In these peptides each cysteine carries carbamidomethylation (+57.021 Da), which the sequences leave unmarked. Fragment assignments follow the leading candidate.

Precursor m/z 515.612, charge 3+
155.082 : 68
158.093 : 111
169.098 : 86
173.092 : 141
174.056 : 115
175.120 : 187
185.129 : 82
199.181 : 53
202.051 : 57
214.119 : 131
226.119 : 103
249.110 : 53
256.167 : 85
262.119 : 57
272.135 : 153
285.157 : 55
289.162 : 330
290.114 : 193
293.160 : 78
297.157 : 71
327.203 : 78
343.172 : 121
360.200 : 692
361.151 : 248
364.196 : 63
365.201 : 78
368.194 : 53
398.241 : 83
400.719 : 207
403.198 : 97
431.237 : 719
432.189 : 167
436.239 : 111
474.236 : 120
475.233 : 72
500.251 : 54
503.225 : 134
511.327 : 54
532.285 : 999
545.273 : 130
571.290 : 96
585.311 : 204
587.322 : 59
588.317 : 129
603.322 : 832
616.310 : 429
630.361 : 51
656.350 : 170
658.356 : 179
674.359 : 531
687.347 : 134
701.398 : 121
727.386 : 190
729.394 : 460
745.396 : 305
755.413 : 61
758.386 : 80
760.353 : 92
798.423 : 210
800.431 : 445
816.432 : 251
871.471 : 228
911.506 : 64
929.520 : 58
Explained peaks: 175.120 y1, 532.285 y6, 603.322 y7, 674.359 y8, 745.396 y9, 816.432 y10, 587.322 b5, 658.356 b6, 729.394 b7, 365.201 b7++, 800.431 b8, 400.719 b8++, 871.471 b9, 436.239 b9++, 158.093 y1-NH3, 585.311 y7-H2O, 293.160 y7-H2O++, 656.350 y8-H2O, 727.386 y9-H2O, 364.196 y9-H2O++, 798.423 y10-H2O, 285.157 b5-H2O++, 701.398 a7, 214.119 internal AAA
Putative peptide: RQSKSAAAAAAAAGSAR (confidence 99%)
Formula: C61H109N25O22
Monoisotopic mass: 1543.8179 Da
Backbone bonds with an ion: 8 of 16
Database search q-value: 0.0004
Protein match: ARID domain-containing protein (CHLRE_03g199100v5, A0A2K3DZH7)
Organism: Chlamydomonas reinhardtii
Observed mass: 1543.814 Da
Residues whose order the peaks leave open: R1-S5, A12-A16

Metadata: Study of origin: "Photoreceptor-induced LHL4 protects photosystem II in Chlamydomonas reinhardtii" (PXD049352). Material from Chlamydomonas reinhardtii was analysed. Protease used: trypsin. The experiment used Orbitrap Exploris 480 as its mass spectrometer.